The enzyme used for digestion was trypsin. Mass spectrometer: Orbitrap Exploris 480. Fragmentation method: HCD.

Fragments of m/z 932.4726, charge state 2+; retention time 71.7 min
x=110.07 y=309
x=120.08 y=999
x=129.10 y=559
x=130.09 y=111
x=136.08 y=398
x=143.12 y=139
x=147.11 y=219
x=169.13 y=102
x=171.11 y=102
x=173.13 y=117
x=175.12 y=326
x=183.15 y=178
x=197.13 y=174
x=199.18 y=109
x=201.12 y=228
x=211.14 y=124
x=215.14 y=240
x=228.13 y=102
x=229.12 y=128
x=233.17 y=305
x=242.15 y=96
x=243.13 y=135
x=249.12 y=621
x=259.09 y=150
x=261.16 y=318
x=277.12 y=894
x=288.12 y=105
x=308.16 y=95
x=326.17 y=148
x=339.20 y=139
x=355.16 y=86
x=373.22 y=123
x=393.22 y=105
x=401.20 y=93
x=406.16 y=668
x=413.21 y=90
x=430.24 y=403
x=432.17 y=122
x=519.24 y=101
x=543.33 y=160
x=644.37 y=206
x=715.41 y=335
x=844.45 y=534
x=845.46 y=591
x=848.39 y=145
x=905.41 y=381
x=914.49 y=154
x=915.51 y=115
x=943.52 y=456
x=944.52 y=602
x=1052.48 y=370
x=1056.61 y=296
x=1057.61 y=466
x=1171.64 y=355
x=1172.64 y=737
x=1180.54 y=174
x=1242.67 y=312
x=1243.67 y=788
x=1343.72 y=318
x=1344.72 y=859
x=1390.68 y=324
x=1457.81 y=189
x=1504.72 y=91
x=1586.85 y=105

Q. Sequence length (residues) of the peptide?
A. Residues: 16.

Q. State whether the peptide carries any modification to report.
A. None.

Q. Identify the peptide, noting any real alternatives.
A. IFVNPLQFGPNEDFAR (99%)

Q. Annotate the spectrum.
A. 120.08 [imm F] | 905.41 [y8] | 1052.48 [y9] | 175.12 [y1] | 1390.68 [y12] | 261.16 [b2] | 233.17 [a2] | 1180.54 [y10] | 848.39 [y7] | 393.22 [y3] | 1504.72 [y13]

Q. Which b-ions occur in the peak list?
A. b2.

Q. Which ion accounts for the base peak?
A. m/z 120.08 = imm F; the immonium ion of phenylalanine.

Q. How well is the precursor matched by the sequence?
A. The theoretical m/z is 932.4730, which gives an error of -0.5 ppm.

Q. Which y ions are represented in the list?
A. y1, y3, y7, y8, y9, y10, y12 and y13.